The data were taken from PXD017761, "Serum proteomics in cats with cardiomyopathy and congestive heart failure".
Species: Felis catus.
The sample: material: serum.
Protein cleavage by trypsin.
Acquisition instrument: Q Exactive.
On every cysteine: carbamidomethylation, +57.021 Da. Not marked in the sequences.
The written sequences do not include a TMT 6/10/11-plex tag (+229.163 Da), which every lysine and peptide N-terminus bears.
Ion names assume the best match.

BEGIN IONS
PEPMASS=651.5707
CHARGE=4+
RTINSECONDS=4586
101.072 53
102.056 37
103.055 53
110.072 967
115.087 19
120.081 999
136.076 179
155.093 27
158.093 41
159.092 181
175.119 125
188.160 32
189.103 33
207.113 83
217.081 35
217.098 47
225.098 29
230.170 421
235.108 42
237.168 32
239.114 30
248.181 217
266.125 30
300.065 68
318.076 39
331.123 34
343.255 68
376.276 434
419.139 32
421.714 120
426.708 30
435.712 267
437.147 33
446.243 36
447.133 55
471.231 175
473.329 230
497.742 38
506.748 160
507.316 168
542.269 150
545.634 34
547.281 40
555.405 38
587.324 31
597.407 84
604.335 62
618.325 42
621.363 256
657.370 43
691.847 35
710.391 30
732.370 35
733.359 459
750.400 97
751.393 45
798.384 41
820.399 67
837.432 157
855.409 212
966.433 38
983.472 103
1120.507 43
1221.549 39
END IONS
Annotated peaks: 175.119 y1; 798.384 y7; 855.409 y8; 983.472 y9; 1120.507 y10; 446.243 b2; 618.325 b4; 733.359 b5; 435.712 b6^2+; 471.231 b7^2+; 506.748 b8^2+; 542.269 b9^2+; 691.847 b11^2+; 158.093 y1-NH3; 966.433 y9-NH3; 426.708 b6-H2O^2+; 497.742 b8-H2O^2+; 207.113 int. SF-CO; 217.098 int. SF-H2O; 235.108 int. SF; 239.114 int. TH; 266.125 int. HQ; 101.072 immonium Q; 102.056 immonium E; 110.072 immonium H; 120.081 immonium F; 159.092 immonium W; 230.170 intact tag
Peptide matches:
#1 SETADHAAAWLTHQGSFQGGFR, 99%
Chemical formula: C112[13C]4H168N33[15N]O35
Monoisotopic mass: 2602.2516 Da
Mass error: +0.8 ppm
Share of listed intensity explained: 62%
Cleavages seen: 13 of 21
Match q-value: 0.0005
Protein: C4a anaphylatoxin (A0ABI7YU38)
Position in protein: 1383-1404
Taxon: Felis catus
Measured neutral mass: 2602.254 Da